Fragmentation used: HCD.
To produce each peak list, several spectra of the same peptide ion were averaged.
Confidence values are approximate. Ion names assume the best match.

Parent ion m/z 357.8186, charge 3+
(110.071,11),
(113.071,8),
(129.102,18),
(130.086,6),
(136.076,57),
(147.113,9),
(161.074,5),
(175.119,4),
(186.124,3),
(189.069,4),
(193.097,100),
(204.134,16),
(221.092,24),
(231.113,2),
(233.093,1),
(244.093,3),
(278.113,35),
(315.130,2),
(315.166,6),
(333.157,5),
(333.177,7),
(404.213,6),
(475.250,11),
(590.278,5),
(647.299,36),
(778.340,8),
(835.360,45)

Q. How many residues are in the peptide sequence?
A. Length: 11 residues.

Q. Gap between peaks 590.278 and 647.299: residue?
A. The two peaks differ by 57.021; this matches glycine (G), residue mass 57.021.

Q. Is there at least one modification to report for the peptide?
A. Yes. To report: oxidation on M4.

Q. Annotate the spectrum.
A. 147.113: y(1), 204.134: y(2), 333.177: y(3), 404.213: y(4), 475.250: y(5), 590.278: y(6), 647.299: y(7), 221.092: b(2), 278.113: b(3), 129.102: y(1)-H2O, 130.086: y(1)-NH3, 186.124: y(2)-H2O, 315.166: y(3)-H2O, 193.097: a(2), 244.093: int GDA, 315.130: int GDAA, 136.076: imm Y

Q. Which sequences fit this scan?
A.
* GYGM[Oxidation]GDAAEGK (prob. 99%)

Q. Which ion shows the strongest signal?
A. Ion a(2) is the peak at m/z 193.097: the first 2 residues (GY), charge 1+, minus CO.

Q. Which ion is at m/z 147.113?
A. The signal at m/z 147.113 corresponds to y(1), namely the last residue (K), charge 1+.

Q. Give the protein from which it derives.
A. Pyruvate dehydrogenase E1 component (aceE, P0AFG8), residues 394 to 404.

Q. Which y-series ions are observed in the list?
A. y1, y2, y3, y4, y5, y6 and y7.